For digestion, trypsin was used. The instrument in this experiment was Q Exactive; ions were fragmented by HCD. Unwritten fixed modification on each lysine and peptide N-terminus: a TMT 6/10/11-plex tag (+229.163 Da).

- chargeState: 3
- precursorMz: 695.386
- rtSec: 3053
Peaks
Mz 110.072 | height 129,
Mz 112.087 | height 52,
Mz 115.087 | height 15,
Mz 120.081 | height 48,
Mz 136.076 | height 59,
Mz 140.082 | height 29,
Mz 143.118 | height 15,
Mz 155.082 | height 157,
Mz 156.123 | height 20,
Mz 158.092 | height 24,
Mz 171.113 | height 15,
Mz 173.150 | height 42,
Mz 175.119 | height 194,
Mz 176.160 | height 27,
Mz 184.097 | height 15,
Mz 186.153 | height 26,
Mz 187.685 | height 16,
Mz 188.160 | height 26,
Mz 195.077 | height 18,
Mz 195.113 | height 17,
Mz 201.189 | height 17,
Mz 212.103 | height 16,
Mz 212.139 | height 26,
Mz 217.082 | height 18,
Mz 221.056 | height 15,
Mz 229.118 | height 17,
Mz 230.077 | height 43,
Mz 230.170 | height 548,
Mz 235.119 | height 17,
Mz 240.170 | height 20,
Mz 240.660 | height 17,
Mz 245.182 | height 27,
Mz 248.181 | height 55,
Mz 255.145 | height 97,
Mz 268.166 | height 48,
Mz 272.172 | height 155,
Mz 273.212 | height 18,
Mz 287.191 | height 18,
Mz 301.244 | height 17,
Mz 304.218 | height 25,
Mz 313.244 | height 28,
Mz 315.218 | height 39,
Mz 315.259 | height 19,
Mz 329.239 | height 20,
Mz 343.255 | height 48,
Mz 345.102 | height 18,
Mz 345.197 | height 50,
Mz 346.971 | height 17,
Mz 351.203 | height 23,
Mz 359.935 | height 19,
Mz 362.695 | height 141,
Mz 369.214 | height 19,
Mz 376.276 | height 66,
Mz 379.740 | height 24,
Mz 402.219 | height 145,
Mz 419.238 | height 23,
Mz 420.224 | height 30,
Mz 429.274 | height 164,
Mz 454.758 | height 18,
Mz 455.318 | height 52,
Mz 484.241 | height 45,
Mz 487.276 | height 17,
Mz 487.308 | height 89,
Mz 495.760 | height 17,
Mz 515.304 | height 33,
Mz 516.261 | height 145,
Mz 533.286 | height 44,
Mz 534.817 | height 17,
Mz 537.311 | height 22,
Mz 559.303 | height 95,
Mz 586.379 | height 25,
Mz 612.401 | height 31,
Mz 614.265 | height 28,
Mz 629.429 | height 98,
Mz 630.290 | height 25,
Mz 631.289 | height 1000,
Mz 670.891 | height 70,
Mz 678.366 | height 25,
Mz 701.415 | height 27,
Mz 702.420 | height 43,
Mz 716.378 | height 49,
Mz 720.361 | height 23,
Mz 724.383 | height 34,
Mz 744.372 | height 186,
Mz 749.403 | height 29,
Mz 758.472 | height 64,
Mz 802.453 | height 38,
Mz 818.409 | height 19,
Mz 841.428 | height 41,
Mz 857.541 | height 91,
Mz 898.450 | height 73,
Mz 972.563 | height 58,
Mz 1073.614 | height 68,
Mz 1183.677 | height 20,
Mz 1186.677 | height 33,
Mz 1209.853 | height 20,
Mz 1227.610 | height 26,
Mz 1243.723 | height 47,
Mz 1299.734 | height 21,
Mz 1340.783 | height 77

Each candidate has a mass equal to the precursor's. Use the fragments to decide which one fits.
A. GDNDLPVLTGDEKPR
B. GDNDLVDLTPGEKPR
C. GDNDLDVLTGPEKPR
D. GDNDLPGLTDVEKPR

Candidate D: GDNDLPGLTDVEKPR. Matching the b and y ions to the spectrum gives 15 for A, 13 for B, 13 for C and 22 for D.

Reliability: near certain, 99%
Fragment matches: imm(R-NH3) 112.087, int(GL-CO) 143.118, int(PG) 155.082, y1-NH3 158.092, int(GL) 171.113, y1 175.119, int(TD) 217.082, int(DL) 229.118, int(DN) 230.077, intact tag 230.170, y2-NH3 255.145, int(LPG) 268.166, y2 272.172, b1 287.191, y3(2+) 315.218, int(DND) 345.102, int(PGLT) 369.214, y4(2+) 379.740, b2 402.219, y5(2+) 429.274, int(KP) 455.318, int(PGLTD) 484.241, int(EK) 487.308, b3 516.261, y7(2+) 537.311, int(VEK) 586.379, y3-NH3 612.401, b4-NH3 614.265, y3 629.429, b4 631.289, y10(2+) 670.891, a5 716.378, b5 744.372, y4 758.472, b6 841.428, y5 857.541, b7 898.450, y6 972.563, y7 1073.614, b10 1227.610, y9 1243.723, y10 1340.783